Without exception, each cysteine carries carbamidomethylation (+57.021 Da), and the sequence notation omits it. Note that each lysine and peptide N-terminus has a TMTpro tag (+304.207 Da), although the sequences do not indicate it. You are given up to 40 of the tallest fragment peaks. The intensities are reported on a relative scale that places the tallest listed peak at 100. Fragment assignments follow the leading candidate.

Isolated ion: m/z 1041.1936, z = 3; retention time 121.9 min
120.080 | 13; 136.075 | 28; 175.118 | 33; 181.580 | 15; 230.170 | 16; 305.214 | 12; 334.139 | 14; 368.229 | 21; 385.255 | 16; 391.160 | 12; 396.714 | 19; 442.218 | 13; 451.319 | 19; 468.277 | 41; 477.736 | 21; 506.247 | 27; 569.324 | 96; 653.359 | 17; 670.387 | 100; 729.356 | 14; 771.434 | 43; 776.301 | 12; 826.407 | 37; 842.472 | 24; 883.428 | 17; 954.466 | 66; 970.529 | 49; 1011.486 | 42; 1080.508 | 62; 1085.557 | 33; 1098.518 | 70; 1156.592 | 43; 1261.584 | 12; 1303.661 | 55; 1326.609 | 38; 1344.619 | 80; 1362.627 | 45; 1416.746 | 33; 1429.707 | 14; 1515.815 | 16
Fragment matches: y1 +R (175.12) | y3 +PI (385.26) | y6 +PTS (670.39) | y7 +T (771.43) | y8 +A (842.47) | y9 +Q (970.53) | y10 +D (1085.56) | y11 +A (1156.59) | y12 +F (1303.66) | y13 +L (1416.75) | y14 +V (1515.82) | b1 +Y (468.28) | b2 +T (569.32) | b4 +PC (826.41) | b5 +G (883.43) | b6 +A (954.47) | b7 +G (1011.49) | b8 +S (1098.52) | b9 +Y (1261.58) | b10 +T (1362.63) | y3-NH3 (368.23) | y6-NH3 (653.36) | b8-H2O (1080.51) | b10-H2O (1344.62) | internal FAD (334.14) | imm. F (120.08) | imm. Y (136.08) | intact tag (305.21)
First choice: YTPCGAGSYTIMVLFADQATPTSPIR, confident, 99%
Modified residues: only the fixed ones
Elemental formula: C133[13C]7H218N32[15N]2O42S2
Theoretical neutral mass: 3120.5585 Da
Precursor error: +0.2 ppm
Organism: Mus musculus

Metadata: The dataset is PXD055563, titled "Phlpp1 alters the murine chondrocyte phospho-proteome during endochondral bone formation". Sample organism: Mus musculus. Sample conditions: material: chondrocytes; extract: total protein (unenriched); fraction: 03. Peptides were generated by digestion with trypsin. Spectra from Orbitrap Fusion Lumos.